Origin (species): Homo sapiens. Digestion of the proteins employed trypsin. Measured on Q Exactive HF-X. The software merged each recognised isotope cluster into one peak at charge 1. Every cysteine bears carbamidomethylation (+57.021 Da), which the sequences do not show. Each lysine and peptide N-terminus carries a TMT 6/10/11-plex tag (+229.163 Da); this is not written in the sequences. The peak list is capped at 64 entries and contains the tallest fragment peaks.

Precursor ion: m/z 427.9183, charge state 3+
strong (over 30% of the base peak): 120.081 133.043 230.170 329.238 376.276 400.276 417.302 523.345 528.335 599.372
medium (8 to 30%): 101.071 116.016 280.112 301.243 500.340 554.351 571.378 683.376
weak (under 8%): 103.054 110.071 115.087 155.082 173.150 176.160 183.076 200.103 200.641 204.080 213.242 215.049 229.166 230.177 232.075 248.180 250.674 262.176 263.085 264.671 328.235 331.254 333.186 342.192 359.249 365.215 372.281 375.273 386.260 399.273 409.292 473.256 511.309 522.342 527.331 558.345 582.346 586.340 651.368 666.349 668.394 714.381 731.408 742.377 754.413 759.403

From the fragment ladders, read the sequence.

Charge 3+ and m/z 427.9183 put the neutral mass of the precursor at 1280.733 Da.

y fragments, read from the C-terminus, starting with one water and one proton (19.018):
y1 376.276: +357.258 = K(+229.16)
y2 523.345: +147.069 = F
y3 683.376: +160.031 = C(+57.02)
y4 754.413: +71.037 = A
MH+ exceeds the last y ion by 527.33, corresponding to unidentified residues

The b series goes from the N-terminus, and its starting value is a proton (1.007):
b1 329.238: +328.231 = V with the terminal +229.16
b2 400.276: +71.038 = A
b3 528.335: +128.059 = Q
b4 599.372: +71.037 = A
b5 759.403: +160.031 = C(+57.02)
Step from the last b ion to MH+ less water: 504.33 = a gap that may be F + K(+229.16) (this step gives no order)

matched_peptide = VAQACFK; calculated_mass = 1280.732 Da.

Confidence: 99%
Annotated peaks: y1 376.276, y2 523.345, y2^2+ 262.176, y3 683.376, y3^2+ 342.192, y4 754.413, b1 329.238, b2 400.276, b3 528.335, b4 599.372, b5 759.403, y1-NH3 359.249, y3-NH3 666.349, b3-NH3 511.309, b4-NH3 582.346, b5-NH3 742.377, a1 301.243, a2 372.281, a3 500.340, a4 571.378, a5 731.408, int AQ 200.103, int AC-CO 204.080, int AC 232.075, imm. Q 101.071, imm. F 120.081, imm. C(cam) 133.043, whole tag 230.170